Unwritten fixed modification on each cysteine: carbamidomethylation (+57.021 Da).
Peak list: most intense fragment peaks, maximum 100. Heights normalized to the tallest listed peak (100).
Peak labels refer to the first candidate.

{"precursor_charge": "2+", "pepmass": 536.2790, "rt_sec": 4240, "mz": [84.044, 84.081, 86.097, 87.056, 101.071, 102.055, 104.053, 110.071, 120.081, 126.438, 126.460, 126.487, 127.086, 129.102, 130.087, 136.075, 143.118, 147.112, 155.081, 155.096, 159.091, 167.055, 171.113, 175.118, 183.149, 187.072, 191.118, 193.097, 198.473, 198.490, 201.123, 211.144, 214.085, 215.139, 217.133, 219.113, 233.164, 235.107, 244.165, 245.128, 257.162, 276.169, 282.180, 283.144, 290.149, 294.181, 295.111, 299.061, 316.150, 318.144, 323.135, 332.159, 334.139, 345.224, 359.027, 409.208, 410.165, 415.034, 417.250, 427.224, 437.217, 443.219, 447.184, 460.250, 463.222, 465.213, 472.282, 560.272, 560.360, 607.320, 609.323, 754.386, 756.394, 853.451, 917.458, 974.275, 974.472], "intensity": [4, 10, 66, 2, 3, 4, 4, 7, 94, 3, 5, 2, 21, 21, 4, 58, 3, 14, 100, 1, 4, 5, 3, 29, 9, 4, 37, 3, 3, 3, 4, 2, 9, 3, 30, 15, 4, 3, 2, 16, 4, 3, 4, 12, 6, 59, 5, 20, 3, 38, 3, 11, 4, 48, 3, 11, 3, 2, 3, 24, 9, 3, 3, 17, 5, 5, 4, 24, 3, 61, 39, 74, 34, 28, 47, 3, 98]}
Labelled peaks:
147.112,y1
294.181,y2
409.208,y3
609.323,y5
756.394,y6
853.451,y7
427.224,y7 2+
219.113,b2
129.102,y1-H2O
130.087,y1-NH3
276.169,y2-H2O
191.118,a2
316.150,int. SID
332.159,int. PFS
560.272,int. PFSID
84.081,immonium K-NH3
86.097,immonium L/I
120.081,immonium F
Interpretation: FAPFSIDFK
Estimated probability: 99%
PTMs: none; Chemical formula: C54H74N10O13; Mass error: -0.2 ppm; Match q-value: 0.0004; Protein: alpha-glucosidase (SMACR_04391, A0A8S8ZR79); Position in protein: 181-189; Species: Sordaria macrospora; Order not shown by the fragments: F1-A2, S5-I6

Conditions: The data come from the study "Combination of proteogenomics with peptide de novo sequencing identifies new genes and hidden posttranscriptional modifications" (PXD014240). Species: Sordaria macrospora. Sample conditions: strain: R19027 (wild type); genotype: wild type; genome: PRJNA391581; material: mycelium; time: 7 days; medium: BMM liquid medium; method: trypsin digestion, pH 8. Peptides were generated by digestion with trypsin.